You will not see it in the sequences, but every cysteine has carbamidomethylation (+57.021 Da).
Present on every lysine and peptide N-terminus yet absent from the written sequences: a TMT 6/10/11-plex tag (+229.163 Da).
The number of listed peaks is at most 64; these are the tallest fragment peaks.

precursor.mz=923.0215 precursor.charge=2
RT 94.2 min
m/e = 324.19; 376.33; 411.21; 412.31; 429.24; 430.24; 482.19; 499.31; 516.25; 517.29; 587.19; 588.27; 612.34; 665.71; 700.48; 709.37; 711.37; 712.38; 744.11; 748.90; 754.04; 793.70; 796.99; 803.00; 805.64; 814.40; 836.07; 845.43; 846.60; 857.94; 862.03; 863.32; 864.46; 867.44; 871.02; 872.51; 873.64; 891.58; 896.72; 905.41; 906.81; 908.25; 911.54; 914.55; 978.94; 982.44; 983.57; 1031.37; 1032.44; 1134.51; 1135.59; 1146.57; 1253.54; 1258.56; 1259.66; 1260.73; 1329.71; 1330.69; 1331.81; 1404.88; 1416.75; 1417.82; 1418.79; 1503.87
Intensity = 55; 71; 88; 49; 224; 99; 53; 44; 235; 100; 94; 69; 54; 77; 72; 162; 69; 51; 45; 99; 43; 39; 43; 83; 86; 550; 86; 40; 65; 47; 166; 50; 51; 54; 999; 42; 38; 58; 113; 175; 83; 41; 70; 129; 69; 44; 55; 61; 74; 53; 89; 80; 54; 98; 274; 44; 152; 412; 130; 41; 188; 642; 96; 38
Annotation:
y8: 814.40
y5: 516.25
y4 or a2: 429.24
b11: 1416.75
b10: 1329.71
y5 M+1: 517.29
b9: 1258.56
y6: 587.19
y4-H2O: 411.21
y7: 700.48
y9-NH3: 983.57
y9-H2O: 982.44
b6: 845.43
Proposed peptide: LNVTSTWNLASPLLS (confidence 99%)
PTMs: only the fixed ones | Monoisotopic mass: 1844.0247 Da | Intensity explained: 25% | Cleavages seen: 6 of 14 | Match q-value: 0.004 | Order not fixed by the main ion series: L1-T6, P12-S15

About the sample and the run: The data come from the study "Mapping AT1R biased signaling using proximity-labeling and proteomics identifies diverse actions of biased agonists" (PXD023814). The biological material was derived from Homo sapiens. Sample details: material: cells (streptavidin-enriched proximity-labeled proteins); genotype: doxycycline-inducible AT1R-APEX overexpression; extract: biotin-streptavidin enrichment; method: TMT multiplexed labeling, Orbitrap. Digestion of the proteins employed trypsin. Fragmentation by CID. Expect fragment mass errors of up to 0.5 m/z.